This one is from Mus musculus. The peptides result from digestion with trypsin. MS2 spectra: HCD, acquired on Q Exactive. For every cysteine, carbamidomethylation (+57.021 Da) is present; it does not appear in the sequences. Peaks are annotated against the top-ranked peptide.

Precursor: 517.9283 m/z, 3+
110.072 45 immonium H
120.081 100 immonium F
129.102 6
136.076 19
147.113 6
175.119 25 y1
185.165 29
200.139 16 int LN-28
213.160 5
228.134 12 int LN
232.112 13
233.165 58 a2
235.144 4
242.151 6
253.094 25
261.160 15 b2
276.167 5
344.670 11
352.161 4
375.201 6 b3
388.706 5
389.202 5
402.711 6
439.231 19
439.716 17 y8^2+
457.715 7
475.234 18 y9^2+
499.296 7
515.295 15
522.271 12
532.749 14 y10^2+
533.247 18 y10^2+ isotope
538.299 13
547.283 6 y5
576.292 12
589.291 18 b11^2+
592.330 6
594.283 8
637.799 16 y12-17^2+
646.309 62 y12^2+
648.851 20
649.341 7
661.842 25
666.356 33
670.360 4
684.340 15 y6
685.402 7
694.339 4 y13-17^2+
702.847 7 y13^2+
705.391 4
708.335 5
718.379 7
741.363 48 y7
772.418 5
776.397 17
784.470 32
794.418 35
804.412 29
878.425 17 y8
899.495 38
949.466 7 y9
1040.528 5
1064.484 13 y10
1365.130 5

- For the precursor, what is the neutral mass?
  From (m/z − 1.00728) × 3 we get 1550.763 Da.

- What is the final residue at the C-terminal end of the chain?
  R (arginine).

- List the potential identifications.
  FLNIDAHGHTAAER
Assignment confidence: 99%

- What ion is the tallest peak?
  The m/z 120.081 peak is immonium F, meaning the immonium ion of phenylalanine.

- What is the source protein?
  IgE-binding protein (Iap, P03975), residues 516 to 529 (other genes whose proteins hold it: 7).

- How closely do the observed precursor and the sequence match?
  +2.6 ppm, based on a calculated m/z of 517.9269.